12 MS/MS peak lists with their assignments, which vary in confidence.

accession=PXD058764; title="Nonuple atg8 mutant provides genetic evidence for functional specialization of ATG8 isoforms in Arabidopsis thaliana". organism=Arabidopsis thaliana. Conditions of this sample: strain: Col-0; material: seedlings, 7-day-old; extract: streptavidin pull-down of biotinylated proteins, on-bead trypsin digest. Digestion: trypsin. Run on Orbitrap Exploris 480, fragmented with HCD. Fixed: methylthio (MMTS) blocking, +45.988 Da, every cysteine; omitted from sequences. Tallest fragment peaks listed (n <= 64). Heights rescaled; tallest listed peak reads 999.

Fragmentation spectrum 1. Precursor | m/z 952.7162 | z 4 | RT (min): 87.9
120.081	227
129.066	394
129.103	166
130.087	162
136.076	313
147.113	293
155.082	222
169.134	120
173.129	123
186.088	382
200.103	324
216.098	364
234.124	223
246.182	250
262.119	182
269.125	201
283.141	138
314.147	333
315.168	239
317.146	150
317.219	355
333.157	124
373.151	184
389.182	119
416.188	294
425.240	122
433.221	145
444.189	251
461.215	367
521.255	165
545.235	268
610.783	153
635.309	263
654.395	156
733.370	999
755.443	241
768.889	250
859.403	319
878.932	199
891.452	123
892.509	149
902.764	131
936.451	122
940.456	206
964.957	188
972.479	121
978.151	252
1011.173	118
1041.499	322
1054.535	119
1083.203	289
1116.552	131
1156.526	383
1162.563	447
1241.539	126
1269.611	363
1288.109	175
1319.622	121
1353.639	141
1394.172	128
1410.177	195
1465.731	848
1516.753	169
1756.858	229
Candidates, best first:
1. GAANFTSQVIIMNHPGQIGN[Deamidated]GYAPVLDCHTSHIAVK	0.98
Chemical formula: C166H259N47O50S3
Calculated monoisotopic mass: 3806.8331 Da
Residues the ladder does not order: G1-A2, T6-Q8, N13-H14, P15-I18, G21-Y22, P24-V25, S31-I33
Identified fragments: 733.370 is y13^2; 1465.731 is y13; 1162.563 is y22^2; 129.066 is b2; 1156.526 is y10; 186.088 is internal AN; 461.215 is b5; 216.098 is internal SQ; 1269.611 is y11; 317.219 is y3; 314.147 is b4; 200.103 is b3; 1041.499 is y9; 859.403 is b9-17; 136.076 is Y immonium; 147.113 is y1; 545.235 is b6-17; 635.309 is y11^2; 978.151 is y27^3; 444.189 is b5-17; 768.889 is y14^2; 246.182 is y2; 755.443 is y7; 315.168 is internal SQV; 1756.858 is y16; 120.081 is F immonium; 234.124 is internal NF-28; 155.082 is internal PG; 940.456 is y26^3; 878.932 is y16^2; 1410.177 is y26^2; 964.957 is y18^2; 262.119 is internal NF; 1288.109 is y24^2; 129.103 is y1-18; 521.255 is y9^2; 130.087 is y1-17; 654.395 is y6; 317.146 is internal TSQ; 892.509 is y8; 433.221 is a5; 1353.639 is y25^2; 283.141 is internal PGQ; 902.764 is y25^3; 1116.552 is y31^3; 333.157 is internal ANF; 425.240 is internal PVLD; 936.451 is y17^2; 972.479 is b10-17; 389.182 is internal GYAP; 1011.173 is y28^3

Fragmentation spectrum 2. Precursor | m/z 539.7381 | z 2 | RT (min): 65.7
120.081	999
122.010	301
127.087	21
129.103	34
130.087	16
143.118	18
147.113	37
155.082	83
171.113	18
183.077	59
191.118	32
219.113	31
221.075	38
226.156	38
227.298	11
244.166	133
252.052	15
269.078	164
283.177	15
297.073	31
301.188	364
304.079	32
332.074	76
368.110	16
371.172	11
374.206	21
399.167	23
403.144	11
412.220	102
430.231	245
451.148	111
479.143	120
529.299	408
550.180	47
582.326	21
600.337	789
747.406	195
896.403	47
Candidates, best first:
1. [Glu->pyro-Glu]-EACFAVEGPK	0.75
Identified fragments: 120.081 is F immonium; 600.337 is y6; 529.299 is y5; 301.188 is y3; 430.231 is y4; 747.406 is y7; 269.078 is internal CF-28; 244.166 is y2; 479.143 is b4; 451.148 is a4; 412.220 is y4-18; 155.082 is a2; 332.074 is b3; 183.077 is b2; 550.180 is b5; 896.403 is y8; 226.156 is y2-18; 147.113 is y1; 129.103 is y1-18; 191.118 is internal FA-28; 304.079 is a3; 219.113 is internal FA; 297.073 is internal CF; 374.206 is y7^2; 582.326 is y6-18; 143.118 is internal AV-28; 171.113 is internal AV; 368.110 is internal ACF; 130.087 is y1-17; 283.177 is y3-18

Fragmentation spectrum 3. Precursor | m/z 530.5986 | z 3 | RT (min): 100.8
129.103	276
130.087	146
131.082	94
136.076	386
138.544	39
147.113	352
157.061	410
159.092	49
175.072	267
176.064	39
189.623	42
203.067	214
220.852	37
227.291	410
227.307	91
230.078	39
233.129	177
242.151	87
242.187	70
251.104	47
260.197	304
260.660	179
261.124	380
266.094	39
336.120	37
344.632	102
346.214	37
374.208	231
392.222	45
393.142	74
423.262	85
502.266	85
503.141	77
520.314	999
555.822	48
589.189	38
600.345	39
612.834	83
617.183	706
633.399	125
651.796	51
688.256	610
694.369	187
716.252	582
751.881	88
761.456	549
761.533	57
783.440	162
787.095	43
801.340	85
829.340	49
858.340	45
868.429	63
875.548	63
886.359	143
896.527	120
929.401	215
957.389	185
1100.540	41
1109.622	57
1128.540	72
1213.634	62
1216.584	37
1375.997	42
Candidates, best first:
1. SDYDNVIGALPYLK with a sodium ion in place of a proton (+21.982 Da) (unlocalised)	0.90
Identified fragments: 520.314 is y4; 617.183 is b5; 688.256 is a6; 716.252 is b6; 761.456 is y7; 136.076 is Y immonium; 261.124 is internal PY; 147.113 is y1; 260.197 is y2; 129.103 is y1-18; 175.072 is a2; 374.208 is internal LPY; 929.401 is a9; 203.067 is b2; 694.369 is y12^2; 957.389 is b9; 260.660 is y4^2; 233.129 is internal PY-28; 130.087 is y1-17; 886.359 is b8; 633.399 is y5; 751.881 is y13^2; 242.151 is internal IGA; 801.340 is a7; 423.262 is y3; 612.834 is y11^2; 503.141 is b4; 242.187 is y2-18; 829.340 is b7; 589.189 is a5

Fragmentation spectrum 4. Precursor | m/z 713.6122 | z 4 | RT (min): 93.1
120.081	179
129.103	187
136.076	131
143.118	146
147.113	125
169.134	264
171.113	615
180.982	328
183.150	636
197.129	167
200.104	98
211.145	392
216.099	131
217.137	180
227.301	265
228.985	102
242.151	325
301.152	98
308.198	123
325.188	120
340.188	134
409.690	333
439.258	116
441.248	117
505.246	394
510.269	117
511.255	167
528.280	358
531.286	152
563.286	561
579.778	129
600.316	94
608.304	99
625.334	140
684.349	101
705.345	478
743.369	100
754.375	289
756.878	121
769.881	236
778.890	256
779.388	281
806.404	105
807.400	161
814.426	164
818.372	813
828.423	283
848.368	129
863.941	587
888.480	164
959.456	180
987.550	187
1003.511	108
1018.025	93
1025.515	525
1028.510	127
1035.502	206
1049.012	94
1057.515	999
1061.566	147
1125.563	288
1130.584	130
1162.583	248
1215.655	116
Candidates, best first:
1. IGAATNPIPVADISPTVAPPIPSEPM[Oxidation]NK with a potassium ion in place of a proton (+37.956 Da) (unlocalised)	0.40
Identified fragments: 1057.515 is y20^2; 818.372 is y7; 183.150 is internal PI-28; 171.113 is b2; 563.286 is y10^2; 1025.515 is y20-64^2; 505.246 is y4; 211.145 is internal PI; 528.280 is b6; 409.690 is y7^2; 242.151 is b3; 754.375 is y7-64; 1125.563 is y10; 169.134 is internal PV-28; 1162.583 is y22^2; 129.103 is y1-18; 959.456 is y18^2; 511.255 is b6-17; 197.129 is internal PV; 531.286 is y10-64^2; 1061.566 is y10-64; 143.118 is a2; 625.334 is b7; 216.099 is internal TN; 1130.584 is y22-64^2; 1028.510 is y9; 147.113 is y1; 308.198 is internal PIP; 325.188 is internal NPI; 441.248 is y4-64; 510.269 is b6-18; 608.304 is b7-17; 200.104 is internal GAA; 301.152 is internal GAAT; 1049.012 is y20-17^2

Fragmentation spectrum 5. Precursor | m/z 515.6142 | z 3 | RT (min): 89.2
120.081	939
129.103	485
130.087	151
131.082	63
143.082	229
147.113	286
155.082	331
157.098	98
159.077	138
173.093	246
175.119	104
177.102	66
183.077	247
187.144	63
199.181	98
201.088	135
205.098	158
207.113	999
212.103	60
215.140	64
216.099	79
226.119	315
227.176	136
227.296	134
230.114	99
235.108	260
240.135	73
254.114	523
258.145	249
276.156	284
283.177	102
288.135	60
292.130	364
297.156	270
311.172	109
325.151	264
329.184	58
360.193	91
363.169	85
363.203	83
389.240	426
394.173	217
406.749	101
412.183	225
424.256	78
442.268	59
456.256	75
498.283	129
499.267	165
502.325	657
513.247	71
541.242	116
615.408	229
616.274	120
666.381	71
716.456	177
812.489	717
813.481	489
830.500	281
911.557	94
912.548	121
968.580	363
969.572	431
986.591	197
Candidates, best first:
1. [Glu->pyro-Glu]-EAAASFGVNTILLEK	0.70
Identified fragments: 207.113 is internal SF-28; 120.081 is F immonium; 812.489 is y7-18; 502.325 is y4; 254.114 is b3; 813.481 is y7-17; 129.103 is y1-18; 969.572 is y9-17; 389.240 is y3; 292.130 is internal SFG; 968.580 is y9-18; 155.082 is a2; 226.119 is a3; 147.113 is y1; 276.156 is y2; 830.500 is y7; 297.156 is a4; 325.151 is b4; 235.108 is internal SF; 258.145 is y2-18; 183.077 is b2; 143.082 is internal AA; 615.408 is y5; 412.183 is b5; 394.173 is b5-18; 986.591 is y9; 716.456 is y6; 205.098 is internal FG; 130.087 is y1-17; 159.077 is internal AS; 227.176 is internal IL; 912.548 is y8-17; 616.274 is b7; 541.242 is b6-18; 311.172 is internal NTI-18; 406.749 is y7-18^2; 230.114 is internal AAS; 157.098 is internal GV; 199.181 is internal IL-28; 911.557 is y8-18; 363.169 is internal ASFG; 216.099 is internal NT; 177.102 is internal FG-28; 215.140 is internal TI; 131.082 is internal AS-28; 187.144 is internal TI-28; 212.103 is internal AAS-18; 442.268 is internal NTIL; 329.184 is internal NTI

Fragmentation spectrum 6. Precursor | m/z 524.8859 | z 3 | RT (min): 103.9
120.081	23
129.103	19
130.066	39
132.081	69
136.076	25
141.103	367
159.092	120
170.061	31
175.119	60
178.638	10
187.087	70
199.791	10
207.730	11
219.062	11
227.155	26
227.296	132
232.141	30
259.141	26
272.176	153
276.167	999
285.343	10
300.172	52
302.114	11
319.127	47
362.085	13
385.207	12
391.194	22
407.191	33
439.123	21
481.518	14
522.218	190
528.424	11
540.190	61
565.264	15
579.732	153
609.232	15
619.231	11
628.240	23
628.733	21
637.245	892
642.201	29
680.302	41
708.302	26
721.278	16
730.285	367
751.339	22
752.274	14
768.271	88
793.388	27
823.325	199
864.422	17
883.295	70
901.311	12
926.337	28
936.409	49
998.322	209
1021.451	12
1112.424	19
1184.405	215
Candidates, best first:
1. LWDDGVIDPCDTR, carrying a sodium ion in place of a proton (+21.982 Da) at an undetermined site	0.90
Identified fragments: 276.167 is y2; 637.245 is y5; 730.285 is y12^2; 272.176 is a2; 579.732 is y10^2; 159.092 is W immonium; 540.190 is y4; 175.119 is y1; 300.172 is b2; 936.409 is b8; 319.127 is y5^2; 680.302 is a6; 407.191 is internal D[Cation:Na]GVI; 259.141 is y2-17; 708.302 is b6; 628.240 is y11-18^2; 391.194 is y3; 628.733 is y11-17^2; 439.123 is internal WDD[Cation:Na]; 721.278 is y12-18^2; 609.232 is b5; 752.274 is y6; 362.085 is internal DPC; 1021.451 is y9; 385.207 is internal GVID; 302.114 is internal WD; 619.231 is y5-18

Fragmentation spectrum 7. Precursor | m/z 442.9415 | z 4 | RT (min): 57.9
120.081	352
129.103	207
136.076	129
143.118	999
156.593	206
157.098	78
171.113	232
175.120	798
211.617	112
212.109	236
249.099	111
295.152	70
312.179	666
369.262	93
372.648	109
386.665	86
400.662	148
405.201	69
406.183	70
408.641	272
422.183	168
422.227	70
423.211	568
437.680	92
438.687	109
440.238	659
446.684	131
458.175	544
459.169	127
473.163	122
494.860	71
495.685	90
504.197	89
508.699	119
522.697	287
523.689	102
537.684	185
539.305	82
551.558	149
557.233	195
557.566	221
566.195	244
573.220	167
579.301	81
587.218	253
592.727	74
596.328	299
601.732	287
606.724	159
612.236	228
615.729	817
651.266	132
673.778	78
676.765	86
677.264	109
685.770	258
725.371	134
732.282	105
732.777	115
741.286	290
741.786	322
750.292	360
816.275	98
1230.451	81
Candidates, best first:
1. VGIEFSEDEEGVQHR + a calcium ion in place of two protons (+37.947 Da) (site open)	0.90
Identified fragments: 143.118 is internal GI-28; 175.120 is y1; 312.179 is y2; 440.238 is y3; 423.211 is y3-17; 750.292 is y12^2; 120.081 is F immonium; 741.786 is y12-18^2 isotope; 596.328 is y5; 741.286 is y12-18^2; 685.770 is y11^2; 212.109 is y3-17^2; 171.113 is internal GI; 612.236 is y10^2; 557.566 is y14^3 isotope; 129.103 is a2; 156.593 is y2^2; 557.233 is y14^3; 725.371 is y6; 677.264 is y11-18^2 isotope; 438.687 is parent-17^4; 495.685 is y8-17^2; 504.197 is y8^2; 676.765 is y11-18^2; 539.305 is y4; 1230.451 is b11; 579.301 is y5-17; 157.098 is b2; 295.152 is y2-17; 422.227 is y3-18

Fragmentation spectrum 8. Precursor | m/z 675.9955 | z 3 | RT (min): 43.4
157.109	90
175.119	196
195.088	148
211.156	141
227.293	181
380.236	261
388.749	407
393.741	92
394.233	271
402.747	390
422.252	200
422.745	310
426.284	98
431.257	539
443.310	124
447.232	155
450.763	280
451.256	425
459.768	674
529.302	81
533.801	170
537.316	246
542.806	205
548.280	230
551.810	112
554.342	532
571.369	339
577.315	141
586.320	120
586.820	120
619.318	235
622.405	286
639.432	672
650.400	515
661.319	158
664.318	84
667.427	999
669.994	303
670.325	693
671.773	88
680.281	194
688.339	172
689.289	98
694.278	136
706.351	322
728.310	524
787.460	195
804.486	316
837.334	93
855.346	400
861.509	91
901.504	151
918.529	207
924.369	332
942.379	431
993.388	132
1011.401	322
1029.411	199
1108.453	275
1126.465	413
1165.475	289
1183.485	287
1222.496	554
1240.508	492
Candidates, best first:
1. RVLGQLHGGPS[Dehydrated]SCSATGTNR	0.70
2. RVLGQLHGGPSS[Dehydrated]CSATGTNR	0.15
The doubt is over which residue is modified.
Identified fragments (first sequence): 667.427 is b6; 670.325 is parent-17^3; 459.768 is b9^2; 639.432 is a6; 1222.496 is y13; 431.257 is b8^2; 554.342 is b5; 728.310 is y15-17^2; 650.400 is b6-17; 942.379 is y9; 451.256 is b9-17^2; 855.346 is y8; 402.747 is b7^2; 924.369 is y9-18; 706.351 is y7; 1011.401 is y10; 804.486 is b7; 422.745 is b8-17^2; 669.994 is parent-18^3; 1165.475 is y12; 450.763 is b9-18^2; 1108.453 is y11; 394.233 is b7-17^2; 537.316 is b5-17; 619.318 is y6; 548.280 is y5; 918.529 is b9; 542.806 is b11^2; 422.252 is b8-18^2; 175.119 is y1; 787.460 is b7-17; 680.281 is y14^2; 688.339 is y7-18; 533.801 is b11-18^2; 447.232 is y4; 901.504 is b9-17; 195.088 is internal HG; 577.315 is b12-18^2; 993.388 is y10-18; 586.820 is b12^2 isotope; 586.320 is b12^2; 426.284 is b4; 837.334 is y8-18; 393.741 is b7-18^2; 861.509 is b8; 157.109 is y1-18; 671.773 is y14-17^2

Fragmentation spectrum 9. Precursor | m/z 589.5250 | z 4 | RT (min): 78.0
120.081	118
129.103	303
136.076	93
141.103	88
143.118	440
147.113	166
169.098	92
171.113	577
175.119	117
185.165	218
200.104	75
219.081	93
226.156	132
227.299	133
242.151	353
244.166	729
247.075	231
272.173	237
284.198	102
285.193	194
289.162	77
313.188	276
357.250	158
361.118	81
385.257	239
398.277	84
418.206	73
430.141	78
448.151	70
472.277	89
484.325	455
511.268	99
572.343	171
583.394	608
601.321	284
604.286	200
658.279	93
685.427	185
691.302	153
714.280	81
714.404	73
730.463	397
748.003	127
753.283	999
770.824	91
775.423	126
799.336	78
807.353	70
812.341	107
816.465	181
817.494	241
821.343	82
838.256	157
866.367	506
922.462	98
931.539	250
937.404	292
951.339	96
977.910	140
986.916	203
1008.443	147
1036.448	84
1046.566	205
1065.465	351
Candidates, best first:
1. LGLVDDEDTKTEGETIEDLPK with a calcium ion in place of two protons (+37.947 Da); the site is not settled	0.90
Identified fragments: 244.166 is y2; 171.113 is b2; 143.118 is a2; 129.103 is y1-18; 601.321 is y5; 986.916 is y17^2; 147.113 is y1; 357.250 is y3; 691.302 is y18^3; 977.910 is y17-18^2; 226.156 is y2-18; 748.003 is y20^3; 812.341 is b15-18^2; 284.198 is b3; 658.279 is y17^3; 770.824 is b14^2; 472.277 is y4; 1036.448 is y18^2; 821.343 is b15^2; 714.404 is y6

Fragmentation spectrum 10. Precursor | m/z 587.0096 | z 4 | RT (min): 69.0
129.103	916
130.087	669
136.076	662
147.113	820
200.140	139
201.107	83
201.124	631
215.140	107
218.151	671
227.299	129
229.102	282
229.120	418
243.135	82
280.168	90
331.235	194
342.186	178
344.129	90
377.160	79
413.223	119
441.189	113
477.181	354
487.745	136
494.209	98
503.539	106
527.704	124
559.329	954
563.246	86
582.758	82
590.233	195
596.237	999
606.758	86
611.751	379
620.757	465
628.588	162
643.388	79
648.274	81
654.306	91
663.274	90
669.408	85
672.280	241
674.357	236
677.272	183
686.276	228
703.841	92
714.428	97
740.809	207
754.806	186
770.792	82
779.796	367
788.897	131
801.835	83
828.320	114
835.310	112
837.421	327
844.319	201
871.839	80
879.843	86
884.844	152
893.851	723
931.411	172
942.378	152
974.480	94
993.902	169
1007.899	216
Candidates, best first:
1. VETGVEQGDTVSMHYDPMIAK, carrying a potassium ion in place of a proton (+37.956 Da) at an undetermined site	0.40
Identified fragments: 559.329 is y5; 129.103 is y1-18; 147.113 is y1; 893.851 is b16^2; 218.151 is y2; 130.087 is y1-17; 136.076 is Y immonium; 201.124 is a2; 229.120 is b2; 837.421 is y7; 229.102 is internal PM; 674.357 is y6; 1007.899 is b18^2; 331.235 is y3; 754.806 is b14^2; 342.186 is internal PMI; 884.844 is b16-18^2; 942.378 is b17^2; 200.140 is y2-18; 487.745 is y8^2; 413.223 is internal PMIA; 974.480 is y8; 280.168 is y5^2; 344.129 is internal DPM; 201.107 is internal PM-28; 582.758 is parent-17^4

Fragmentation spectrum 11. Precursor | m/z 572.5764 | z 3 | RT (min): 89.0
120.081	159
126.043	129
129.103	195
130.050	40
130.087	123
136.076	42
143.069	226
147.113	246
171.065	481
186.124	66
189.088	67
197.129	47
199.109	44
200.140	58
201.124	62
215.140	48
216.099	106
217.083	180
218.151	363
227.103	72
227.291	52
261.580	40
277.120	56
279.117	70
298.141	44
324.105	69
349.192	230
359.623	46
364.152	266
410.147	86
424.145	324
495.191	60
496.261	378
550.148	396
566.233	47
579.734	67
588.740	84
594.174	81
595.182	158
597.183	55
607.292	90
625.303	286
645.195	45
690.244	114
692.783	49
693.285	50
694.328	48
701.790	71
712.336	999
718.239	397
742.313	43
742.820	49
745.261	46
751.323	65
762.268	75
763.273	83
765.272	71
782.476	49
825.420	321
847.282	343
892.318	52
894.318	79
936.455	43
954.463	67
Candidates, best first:
1. TNVPEPAELSEFMAK with an iron(III) ion in place of three protons (+52.911 Da) (unlocalised)	0.90
Identified fragments: 712.336 is y6; 496.261 is y4; 218.151 is y2; 825.420 is y7; 625.303 is y5; 364.152 is internal SEF; 147.113 is y1; 349.192 is y3; 129.103 is y1-18; 217.083 is internal SE; 120.081 is F immonium; 130.087 is y1-17; 216.099 is b2; 607.292 is y5-18; 594.174 is b5; 762.268 is b7; 279.117 is internal FM; 189.088 is internal SE-28; 954.463 is y8; 201.124 is y2-17; 495.191 is internal SEFM; 200.140 is y2-18; 277.120 is internal EF; 742.820 is y13-17^2 isotope; 694.328 is y6-18; 197.129 is internal VP; 298.141 is b3-17; 936.455 is y8-18; 742.313 is y13-17^2

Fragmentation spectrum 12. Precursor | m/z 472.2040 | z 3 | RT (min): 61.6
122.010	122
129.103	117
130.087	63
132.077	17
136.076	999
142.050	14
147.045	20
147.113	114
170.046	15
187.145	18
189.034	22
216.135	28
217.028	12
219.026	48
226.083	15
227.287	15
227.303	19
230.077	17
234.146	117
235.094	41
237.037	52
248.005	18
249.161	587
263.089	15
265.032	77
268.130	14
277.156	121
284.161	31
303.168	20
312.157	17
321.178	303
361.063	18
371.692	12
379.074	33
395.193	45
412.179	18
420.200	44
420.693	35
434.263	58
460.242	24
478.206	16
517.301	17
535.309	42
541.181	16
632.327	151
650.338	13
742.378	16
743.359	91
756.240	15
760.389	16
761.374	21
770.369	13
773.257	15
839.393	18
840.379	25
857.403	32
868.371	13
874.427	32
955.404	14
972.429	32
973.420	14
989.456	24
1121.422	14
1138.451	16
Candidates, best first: no confident match